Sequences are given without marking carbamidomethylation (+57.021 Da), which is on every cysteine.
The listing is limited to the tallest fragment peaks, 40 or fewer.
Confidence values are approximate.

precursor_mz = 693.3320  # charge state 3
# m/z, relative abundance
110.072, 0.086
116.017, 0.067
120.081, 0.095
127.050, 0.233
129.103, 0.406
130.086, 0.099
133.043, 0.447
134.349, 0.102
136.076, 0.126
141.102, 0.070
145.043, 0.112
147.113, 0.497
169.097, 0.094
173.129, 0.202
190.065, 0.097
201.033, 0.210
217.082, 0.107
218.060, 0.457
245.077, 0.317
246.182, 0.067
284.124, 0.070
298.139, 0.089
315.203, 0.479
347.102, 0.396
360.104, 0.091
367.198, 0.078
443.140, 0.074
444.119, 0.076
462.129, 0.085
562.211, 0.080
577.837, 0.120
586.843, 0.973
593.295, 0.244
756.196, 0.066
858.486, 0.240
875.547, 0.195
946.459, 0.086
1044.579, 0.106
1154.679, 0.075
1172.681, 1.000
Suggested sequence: CGEDEDTVPAEYRLKPAK 90%
Mods: only the fixed ones
Monoisotopic mass: 2076.9786 Da
Error: -2.1 ppm
Intensity explained: 74%
Precursor neutral mass: 2076.974 Da
Assignments: [(129.103, "y(1)-H2O+"), (130.086, "y(1)-NH3+"), (133.043, "a(1)+"), (136.076, "imm Y"), (141.102, "int. PA-CO"), (147.113, "y(1)+"), (169.097, "int. PA"), (190.065, "a(2)+"), (217.082, "int. DT"), (218.060, "b(2)+"), (245.077, "int. ED"), (298.139, "int. PAE"), (315.203, "y(3)+"), (347.102, "b(3)+"), (360.104, "int. DED"), (444.119, "b(4)-H2O+"), (462.129, "b(4)+"), (577.837, "y(10)-H2O++"), (586.843, "y(10)++"), (875.547, "y(7)+"), (1154.679, "y(10)-H2O+"), (1172.681, "y(10)+")]

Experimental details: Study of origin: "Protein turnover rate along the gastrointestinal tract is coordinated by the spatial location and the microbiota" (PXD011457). The sample originates from Mus musculus. The sample: fraction: SAX fraction pH 3. Proteolysis: trypsin. MS2 fragmentation method: HCD.